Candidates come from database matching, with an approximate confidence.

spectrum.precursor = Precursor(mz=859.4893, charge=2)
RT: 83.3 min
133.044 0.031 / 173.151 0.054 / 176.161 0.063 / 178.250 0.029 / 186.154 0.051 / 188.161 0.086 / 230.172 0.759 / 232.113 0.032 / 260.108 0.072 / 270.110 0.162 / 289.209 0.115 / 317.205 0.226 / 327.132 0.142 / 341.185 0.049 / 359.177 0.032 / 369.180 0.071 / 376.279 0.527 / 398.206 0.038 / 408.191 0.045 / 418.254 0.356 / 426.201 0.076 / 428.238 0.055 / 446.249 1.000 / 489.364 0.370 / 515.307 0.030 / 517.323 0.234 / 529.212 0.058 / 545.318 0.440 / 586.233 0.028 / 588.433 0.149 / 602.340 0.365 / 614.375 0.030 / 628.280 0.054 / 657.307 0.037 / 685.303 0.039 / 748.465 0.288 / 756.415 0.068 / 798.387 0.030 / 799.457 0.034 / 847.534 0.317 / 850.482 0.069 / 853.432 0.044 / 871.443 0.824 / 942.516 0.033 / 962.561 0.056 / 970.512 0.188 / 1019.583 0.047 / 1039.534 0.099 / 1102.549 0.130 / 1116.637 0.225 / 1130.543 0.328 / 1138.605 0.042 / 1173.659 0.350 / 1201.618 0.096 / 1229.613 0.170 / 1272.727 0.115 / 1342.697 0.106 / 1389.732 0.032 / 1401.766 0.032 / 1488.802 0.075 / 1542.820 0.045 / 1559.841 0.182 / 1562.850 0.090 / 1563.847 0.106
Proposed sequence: (+229.16)-SEVGPGDVC(+57.02)VIK(+229.16)
Confidence: 99%
Elemental formula: C69[13C]8H130N16[15N]2O23S
Theoretical neutral mass: 1716.9486 Da
Error: +9.0 ppm
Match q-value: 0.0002
From protein: Cupin 2 conserved barrel domain protein (Dhaf_0788, B8FWW6)
Location: 78-89
Organism: Desulfitobacterium hafniense
Measured neutral mass: 1716.964 Da
Order not fixed by the main ion series: none
Peaks accounted for: 133.04 (immonium C(cam)); 230.17 (intact tag); 232.11 (int VC(+57.02)-CO); 260.11 (int VC(+57.02)); 270.11 (int PGD); 289.21 (a1); 317.21 (b1); 327.13 (int GPGD); 359.18 (int VC(+57.02)V); 369.18 (int PGDV); 376.28 (y1); 418.25 (a2); 428.24 (b2-H2O); 446.25 (b2); 489.36 (y2); 517.32 (a3); 529.21 (int PGDVC(+57.02)); 545.32 (b3); 588.43 (y3); 602.34 (b4); 628.28 (int PGDVC(+57.02)V); 748.47 (y4); 756.42 (b6); 847.53 (y5); 850.48 (prec-H2O++); 853.43 (b7-H2O); 871.44 (b7); 942.52 (a8); 962.56 (y6); 970.51 (b8); 1019.58 (y7); 1102.55 (a9); 1116.64 (y8); 1130.54 (b9); 1173.66 (y9); 1201.62 (a10); 1229.61 (b10); 1272.73 (y10); 1342.70 (b11); 1401.77 (y11)

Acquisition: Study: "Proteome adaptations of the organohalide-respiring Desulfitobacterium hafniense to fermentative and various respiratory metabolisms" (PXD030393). Taxon: Desulfitobacterium hafniense DCB-2. The sample: strain: DCB-2; material: cells; extract: OFF-Gel peptide fraction; fraction: 01. Enzyme: trypsin. Note that the data were acquired on Orbitrap Fusion Lumos with HCD fragmentation.